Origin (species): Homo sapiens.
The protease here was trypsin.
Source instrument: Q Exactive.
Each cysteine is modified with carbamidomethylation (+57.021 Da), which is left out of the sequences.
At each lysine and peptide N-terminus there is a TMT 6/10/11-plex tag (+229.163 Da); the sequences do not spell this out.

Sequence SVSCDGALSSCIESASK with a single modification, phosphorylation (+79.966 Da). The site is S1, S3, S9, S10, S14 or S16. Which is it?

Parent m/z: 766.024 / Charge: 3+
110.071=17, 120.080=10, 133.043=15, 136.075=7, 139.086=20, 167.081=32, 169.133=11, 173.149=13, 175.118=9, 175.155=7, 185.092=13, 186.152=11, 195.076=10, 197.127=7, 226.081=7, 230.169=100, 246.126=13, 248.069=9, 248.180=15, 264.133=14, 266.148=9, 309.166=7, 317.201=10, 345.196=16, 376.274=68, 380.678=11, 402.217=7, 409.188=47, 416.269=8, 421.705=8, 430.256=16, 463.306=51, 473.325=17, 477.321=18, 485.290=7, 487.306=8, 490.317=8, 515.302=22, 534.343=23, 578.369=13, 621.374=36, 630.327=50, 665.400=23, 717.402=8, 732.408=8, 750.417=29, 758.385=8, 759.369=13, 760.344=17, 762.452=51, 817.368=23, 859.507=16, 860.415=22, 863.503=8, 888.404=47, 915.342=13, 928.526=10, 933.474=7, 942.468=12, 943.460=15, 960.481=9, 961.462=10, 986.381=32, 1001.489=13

Assigned site S3: SVS(+79.97)CDGALSSCIESASK. A modification at S3 accounts for b1 at 317.201 and b2 at 416.269, whereas one at S1 does not. S3 accounts for b6 at 915.342 and b7 at 986.381, which S9 cannot do. Localization to S3 is in line with b6 at 915.342 and b7 at 986.381; localization to S10 is not.

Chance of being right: 99%
Peak annotations:
mz,ion
133.043,immonium C(cam)
230.169,tag ion
317.201,b1
376.274,y1
416.269,b2
463.306,y2
485.290,b3-H3PO4
534.343,y3
621.374,y4
732.408,y5-H2O
750.417,y5
760.344,prec-NH3³⁺
817.368,b6-H3PO4
863.503,y6
888.404,b7-H3PO4
915.342,b6
986.381,b7
1001.489,b8-H3PO4